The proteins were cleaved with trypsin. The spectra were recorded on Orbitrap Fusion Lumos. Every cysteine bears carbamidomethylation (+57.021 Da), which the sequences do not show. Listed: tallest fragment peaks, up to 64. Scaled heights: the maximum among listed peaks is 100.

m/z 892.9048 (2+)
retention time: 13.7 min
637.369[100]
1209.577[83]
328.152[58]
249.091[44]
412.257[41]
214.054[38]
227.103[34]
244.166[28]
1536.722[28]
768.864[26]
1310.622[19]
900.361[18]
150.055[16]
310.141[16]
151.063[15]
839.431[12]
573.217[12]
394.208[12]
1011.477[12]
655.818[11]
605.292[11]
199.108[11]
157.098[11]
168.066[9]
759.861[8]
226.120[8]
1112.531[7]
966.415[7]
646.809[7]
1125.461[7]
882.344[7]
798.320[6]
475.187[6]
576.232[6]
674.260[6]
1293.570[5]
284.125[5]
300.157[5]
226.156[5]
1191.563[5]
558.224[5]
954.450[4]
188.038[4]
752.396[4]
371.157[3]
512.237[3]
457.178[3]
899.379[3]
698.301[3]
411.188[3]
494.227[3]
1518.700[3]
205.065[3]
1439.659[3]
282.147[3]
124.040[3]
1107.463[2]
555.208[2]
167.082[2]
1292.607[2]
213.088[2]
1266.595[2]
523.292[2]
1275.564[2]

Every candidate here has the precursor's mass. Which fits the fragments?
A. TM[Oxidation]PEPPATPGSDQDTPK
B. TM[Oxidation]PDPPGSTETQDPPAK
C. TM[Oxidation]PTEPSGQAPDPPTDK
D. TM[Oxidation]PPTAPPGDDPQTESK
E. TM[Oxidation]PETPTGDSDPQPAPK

Option E: TM[Oxidation]PETPTGDSDPQPAPK.

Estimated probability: 99%
Fragment matches:
TP internal	199.108
DP internal	213.088
PQ internal	226.120
y2-H2O	226.156
PE internal	227.103
y2	244.166
b2	249.091
b3-CH4SO	282.147
TPT internal	300.157
PET-H2O internal	310.141
PET internal	328.152
PTGD internal	371.157
PQPA internal	394.208
b4-CH4SO	411.188
y4	412.257
b4-H2O	457.178
b4	475.187
b5-CH4SO	512.237
y5-NH3	523.292
b5-H2O	558.224
PTGDSD internal	573.217
b5	576.232
y12++	605.292
y6	637.369
y13-H2O++	646.809
y13++	655.818
y7	752.396
y15-H2O++	759.861
y15++	768.864
y8	839.431
y9	954.450
y10	1011.477
y11	1112.531
y12-H2O	1191.563
y12	1209.577
y13-H2O	1292.607
y13	1310.622
y14	1439.659
y15-H2O	1518.700
y15	1536.722